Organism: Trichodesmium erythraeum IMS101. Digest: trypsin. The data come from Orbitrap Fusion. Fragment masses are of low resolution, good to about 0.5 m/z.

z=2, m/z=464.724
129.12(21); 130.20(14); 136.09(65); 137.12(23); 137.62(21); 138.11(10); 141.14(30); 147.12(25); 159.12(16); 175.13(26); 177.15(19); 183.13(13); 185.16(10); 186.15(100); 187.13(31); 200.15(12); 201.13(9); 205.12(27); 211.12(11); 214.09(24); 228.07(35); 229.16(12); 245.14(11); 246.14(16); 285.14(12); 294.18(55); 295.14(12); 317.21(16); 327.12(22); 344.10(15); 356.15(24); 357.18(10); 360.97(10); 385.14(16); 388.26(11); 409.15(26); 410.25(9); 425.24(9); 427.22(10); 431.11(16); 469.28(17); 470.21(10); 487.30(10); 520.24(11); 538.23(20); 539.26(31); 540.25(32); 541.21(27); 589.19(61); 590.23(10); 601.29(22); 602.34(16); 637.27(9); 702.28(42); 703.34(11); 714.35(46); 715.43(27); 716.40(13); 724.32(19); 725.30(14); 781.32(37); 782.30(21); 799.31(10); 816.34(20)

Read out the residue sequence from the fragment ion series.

For the precursor at m/z 464.724 in charge state 2+, the neutral mass is 927.433 Da.

y ladder, starting at 19.018 for water plus a proton, read from the C-terminus:
y1 147.12: +128.10 = K/Q
y2 294.18: +147.06 = F
y3 409.15: +114.97 = D
y4 538.23: +129.08 = E
y5 637.27: +99.04 = V
y6 724.32: +87.05 = S
y7 781.32: +57.00 = G
Last y ion to whole peptide (MH+): 147.12 = F

b series read N-terminus first; origin at a proton (1.007):
b2 205.12: +204.11 = a gap consistent with F + G, or G + M(+15.99)
b? 520.24: +315.12 = a gap consistent with E + W
From: last b ion; to: whole peptide (MH+ - H2O); difference: 390.19 = a gap (residues unknown)

The peptide FGSVEDFK is the match, with a theoretical mass of 927.434 Da. The masses do not tell K from Q, so that choice is not read from the ladders.

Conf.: 99%
Peak assignments:
147.12  y1 +K
294.18  y2 +F
409.15  y3 +D
538.23  y4 +E
637.27  y5 +V
724.32  y6 +S
781.32  y7 +G
205.12  b2 +FG
520.24  b5 +SVE
129.12  y1-H2O
177.15  a2
410.25  y3 iso1